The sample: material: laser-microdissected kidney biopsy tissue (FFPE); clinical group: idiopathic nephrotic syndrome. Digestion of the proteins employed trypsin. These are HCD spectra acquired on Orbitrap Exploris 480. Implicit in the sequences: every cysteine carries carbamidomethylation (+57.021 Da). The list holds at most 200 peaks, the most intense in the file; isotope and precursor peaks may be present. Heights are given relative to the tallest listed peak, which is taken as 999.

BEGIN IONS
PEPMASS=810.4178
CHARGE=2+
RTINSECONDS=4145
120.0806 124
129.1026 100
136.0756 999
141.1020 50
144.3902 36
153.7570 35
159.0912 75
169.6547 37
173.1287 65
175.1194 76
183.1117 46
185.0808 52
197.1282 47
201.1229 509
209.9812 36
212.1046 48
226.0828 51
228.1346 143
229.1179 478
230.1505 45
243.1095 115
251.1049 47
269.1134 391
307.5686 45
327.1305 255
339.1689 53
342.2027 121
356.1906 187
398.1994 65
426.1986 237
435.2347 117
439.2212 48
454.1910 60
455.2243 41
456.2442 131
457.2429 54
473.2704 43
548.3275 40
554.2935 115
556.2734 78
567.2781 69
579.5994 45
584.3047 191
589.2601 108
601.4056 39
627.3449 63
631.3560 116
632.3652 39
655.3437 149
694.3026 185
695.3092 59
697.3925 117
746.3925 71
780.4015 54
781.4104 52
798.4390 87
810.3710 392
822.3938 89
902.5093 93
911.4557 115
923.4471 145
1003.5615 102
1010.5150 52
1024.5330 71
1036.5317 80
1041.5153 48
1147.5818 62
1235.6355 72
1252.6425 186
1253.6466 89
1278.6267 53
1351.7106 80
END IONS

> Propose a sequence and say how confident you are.
DILNQITKPNDVYS [very high, 99%]

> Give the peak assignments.
imm. Y at 136.0756, a2 at 201.1229, internal-PN at 212.1046, internal-LN at 228.1346, b2 at 229.1179, internal-TK at 230.1505, internal-NQ at 243.1095, y2-H2O at 251.1049, y2 at 269.1134, internal-PND at 327.1305, b3 at 342.2027, internal-LNQ at 356.1906, internal-PNDV at 426.1986, b4-NH3 at 439.2212, internal-KPND at 455.2243, b4 at 456.2442, internal-NQIT at 457.2429, b5-NH3 at 567.2781, b5 at 584.3047, internal-PNDVY at 589.2601, y6 at 694.3026, y6 isotope at 695.3092, b6 at 697.3925, b7 at 798.4390, y7 at 822.3938, y8 at 923.4471, y9 at 1036.5317, b11-NH3 at 1235.6355, b11 at 1252.6425, b11 isotope at 1253.6466, y11 at 1278.6267, b12 at 1351.7106

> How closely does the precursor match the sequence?
m/z (calc) = 810.4174; error = +0.5 ppm.

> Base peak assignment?
The ion imm. Y gives the peak at m/z 136.0756; it corresponds to the immonium ion of tyrosine.

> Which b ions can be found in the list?
b2, b3, b4, b5, b6, b7, b11 and b12.

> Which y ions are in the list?
y2, y6, y7, y8, y9 and y11.